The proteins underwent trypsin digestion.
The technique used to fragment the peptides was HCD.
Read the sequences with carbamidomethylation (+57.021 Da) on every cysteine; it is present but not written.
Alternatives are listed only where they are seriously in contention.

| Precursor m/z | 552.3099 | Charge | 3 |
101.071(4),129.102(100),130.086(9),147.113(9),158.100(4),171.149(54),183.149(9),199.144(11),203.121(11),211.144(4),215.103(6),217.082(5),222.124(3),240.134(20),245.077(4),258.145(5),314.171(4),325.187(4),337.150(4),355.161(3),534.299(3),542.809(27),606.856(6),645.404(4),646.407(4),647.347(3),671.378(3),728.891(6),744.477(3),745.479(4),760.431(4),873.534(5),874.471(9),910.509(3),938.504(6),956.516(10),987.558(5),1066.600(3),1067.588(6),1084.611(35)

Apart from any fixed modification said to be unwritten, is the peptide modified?
No, nothing to report.

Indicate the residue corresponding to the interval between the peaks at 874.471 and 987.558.
The difference is 113.087, which corresponds to leucine or isoleucine (L/I), residue mass 113.084.

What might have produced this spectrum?
VVDEKPLNIRSQEK
Reliability: high, 99%

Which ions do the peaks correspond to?
147.11 y1+ | 647.35 y5+ | 760.43 y6+ | 874.47 y7+ | 987.56 y8+ | 1084.61 y9+ | 542.81 y9++ | 606.86 y10++ | 671.38 y11++ | 728.89 y12++ | 199.14 b2+ | 314.17 b3+ | 129.10 y1-H2O+ | 130.09 y1-NH3+ | 258.15 y2-H2O+ | 1066.60 y9-H2O+ | 1067.59 y9-NH3+ | 534.30 y9-NH3++ | 171.15 a2+ | 183.15 int(PL-CO) | 211.14 int(PL) | 215.10 int(VD) | 217.08 int(DE-CO) | 245.08 int(DE) | 325.19 int(PLN) | 101.07 imm. Q

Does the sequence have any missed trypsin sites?
Yes; the enzyme missed 1, after R10.

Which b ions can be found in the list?
b2 and b3.

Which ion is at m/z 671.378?
The identity of the m/z 671.378 peak is y11++: the last 11 residues (EKPLNIRSQEK), charge 2+.

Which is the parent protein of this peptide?
Apoptotic chromatin condensation inducer in the nucleus (Acin1, Q9JIX8), residues 322 to 335.